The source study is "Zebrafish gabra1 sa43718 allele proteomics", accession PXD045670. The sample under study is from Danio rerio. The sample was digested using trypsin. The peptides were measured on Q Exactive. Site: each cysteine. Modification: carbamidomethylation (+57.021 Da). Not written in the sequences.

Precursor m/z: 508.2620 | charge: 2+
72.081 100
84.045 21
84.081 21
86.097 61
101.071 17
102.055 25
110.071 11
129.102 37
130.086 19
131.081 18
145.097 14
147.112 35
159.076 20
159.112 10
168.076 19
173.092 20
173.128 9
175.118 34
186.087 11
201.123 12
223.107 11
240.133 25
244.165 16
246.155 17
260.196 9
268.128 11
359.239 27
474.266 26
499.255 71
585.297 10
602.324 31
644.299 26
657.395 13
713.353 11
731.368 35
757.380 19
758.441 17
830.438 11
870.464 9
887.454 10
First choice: QGVEQDLAR (very high)
PTMs: none | Molecular formula: C41H70N14O16 | Theoretical neutral mass: 1014.5094 Da | Matched intensity: 59% | Backbone bonds with an ion: 8 of 8 | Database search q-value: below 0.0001 | Source protein: Zgc:92380 (zgc:92380, E7FAL7) | Residues: 154-162
Fragment assignments:
175.12: y1
246.16: y2
359.24: y3
474.27: y4
602.32: y5
731.37: y6
830.44: y7
887.45: y8
186.09: b2
585.30: y5-NH3
713.35: y6-H2O
168.08: b2-H2O
268.13: b3-NH3
101.07: a1
499.26: parent-H2O^2+
72.08: imm. V
84.05: imm. E-H2O
86.10: imm. L/I
102.06: imm. E